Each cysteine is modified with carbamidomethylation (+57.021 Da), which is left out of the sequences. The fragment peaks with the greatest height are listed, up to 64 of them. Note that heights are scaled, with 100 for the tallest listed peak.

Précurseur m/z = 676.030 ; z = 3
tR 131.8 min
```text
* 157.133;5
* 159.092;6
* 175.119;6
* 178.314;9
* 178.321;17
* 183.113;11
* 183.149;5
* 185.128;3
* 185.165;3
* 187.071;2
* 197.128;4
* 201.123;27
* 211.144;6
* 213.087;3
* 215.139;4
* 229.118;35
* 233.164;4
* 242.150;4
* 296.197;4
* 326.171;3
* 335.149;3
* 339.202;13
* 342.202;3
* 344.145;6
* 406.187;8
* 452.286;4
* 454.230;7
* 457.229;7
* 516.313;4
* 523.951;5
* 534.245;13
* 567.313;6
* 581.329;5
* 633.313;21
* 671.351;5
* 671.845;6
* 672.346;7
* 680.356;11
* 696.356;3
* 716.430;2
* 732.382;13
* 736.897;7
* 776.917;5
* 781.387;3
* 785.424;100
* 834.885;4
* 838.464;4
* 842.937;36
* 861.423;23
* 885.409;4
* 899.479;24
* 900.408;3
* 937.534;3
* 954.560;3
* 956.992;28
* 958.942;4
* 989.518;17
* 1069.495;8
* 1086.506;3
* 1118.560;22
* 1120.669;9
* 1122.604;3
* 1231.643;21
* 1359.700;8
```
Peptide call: LDIDPLQLEKEVVQACR
How sure: 50%
Not ruled out: IDIDPLQLEKEVVQACR (50%)
Identified fragments, assuming the first:
- y1, 175.119
- int PL-28, 183.149
- a2, 201.123
- int PL, 211.144
- int DP, 213.087
- b2, 229.118
- int LQ, 242.150
- int IDP, 326.171
- y2, 335.149
- int PLQ, 339.202
- b3, 342.202
- int DID, 344.145
- y3, 406.187
- int PLQL, 452.286
- int DPLQ, 454.230
- b4, 457.229
- y4, 534.245
- int PLQLE, 581.329
- y5, 633.313
- y11-18^2, 671.351
- y11-17^2, 671.845
- y11-17^2 iso1, 672.346
- y11^2, 680.356
- y6, 732.382
- y12^2, 736.897
- y13-17^2, 776.917
- y13^2, 785.424
- y14^2, 842.937
- y7, 861.423
- y15^2, 899.479
- y16^2, 956.992
- y8, 989.518
- y9, 1118.560
- y10, 1231.643
- y11, 1359.700

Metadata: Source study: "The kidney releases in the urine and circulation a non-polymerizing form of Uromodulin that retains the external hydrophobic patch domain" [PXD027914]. Sample details: organism: Homo sapiens; method: Orbitrap Fusion Lumos, trypsin digest, EThcD. Digestion: trypsin. Acquired with HCD fragmentation.